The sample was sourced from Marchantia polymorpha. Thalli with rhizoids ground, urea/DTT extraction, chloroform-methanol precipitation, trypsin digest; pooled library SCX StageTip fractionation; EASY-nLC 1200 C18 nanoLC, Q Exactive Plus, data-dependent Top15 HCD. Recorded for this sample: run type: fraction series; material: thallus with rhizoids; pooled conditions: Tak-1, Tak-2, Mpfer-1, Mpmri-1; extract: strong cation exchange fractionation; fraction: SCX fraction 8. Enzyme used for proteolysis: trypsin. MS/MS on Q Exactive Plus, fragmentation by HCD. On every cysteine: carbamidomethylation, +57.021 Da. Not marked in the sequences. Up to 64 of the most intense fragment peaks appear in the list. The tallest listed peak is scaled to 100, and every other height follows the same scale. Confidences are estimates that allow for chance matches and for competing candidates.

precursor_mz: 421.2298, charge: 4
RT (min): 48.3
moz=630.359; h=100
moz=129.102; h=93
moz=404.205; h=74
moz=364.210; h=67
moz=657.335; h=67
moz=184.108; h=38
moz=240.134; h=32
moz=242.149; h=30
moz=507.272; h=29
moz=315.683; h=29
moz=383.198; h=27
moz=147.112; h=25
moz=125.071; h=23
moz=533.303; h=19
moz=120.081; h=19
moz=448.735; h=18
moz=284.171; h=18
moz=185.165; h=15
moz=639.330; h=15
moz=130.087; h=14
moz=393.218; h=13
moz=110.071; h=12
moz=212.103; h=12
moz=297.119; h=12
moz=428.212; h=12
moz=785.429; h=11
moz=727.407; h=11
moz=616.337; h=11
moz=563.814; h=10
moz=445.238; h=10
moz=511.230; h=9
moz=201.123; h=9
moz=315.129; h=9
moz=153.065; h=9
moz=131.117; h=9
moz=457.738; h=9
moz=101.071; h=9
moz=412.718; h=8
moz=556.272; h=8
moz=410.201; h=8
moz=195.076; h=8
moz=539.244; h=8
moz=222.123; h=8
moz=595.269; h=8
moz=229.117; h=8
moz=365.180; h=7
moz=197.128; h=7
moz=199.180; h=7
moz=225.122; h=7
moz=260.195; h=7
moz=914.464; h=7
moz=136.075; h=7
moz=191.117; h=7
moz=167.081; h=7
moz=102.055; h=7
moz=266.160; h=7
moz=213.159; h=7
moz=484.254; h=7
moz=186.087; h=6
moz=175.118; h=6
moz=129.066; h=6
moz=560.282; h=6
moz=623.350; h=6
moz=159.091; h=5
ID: IQEGQLVEKPFEHK, probability 0.99
Calculated mass: 1680.8835 Da | Error: +3.9 ppm | Intensity explained: 44% | Cleavages seen: 10 of 13 | Neutral mass: 1680.890 Da | Stretches of unproven order: I1-Q2, E3-G4, F11-E12
Labelled peaks: 129.102 y1-H2O; 657.335 y5; 242.149 b2; 507.272 y8(2+); 147.112 y1; 120.081 imm(F); 448.735 y7-H2O(2+); 284.171 y2; 639.330 y5-H2O; 130.087 y1-NH3; 393.218 y6(2+); 110.071 imm(H); 297.119 int(QEG-H2O); 428.212 b4; 785.429 y6; 563.814 y9(2+); 511.230 int(PFEH); 315.129 int(QEG); 457.738 y7(2+); 101.071 imm(Q); 556.272 b5; 410.201 b4-H2O; 539.244 b5-NH3; 225.122 b2-NH3; 914.464 y7; 102.055 imm(E); 266.160 y2-H2O; 560.282 y4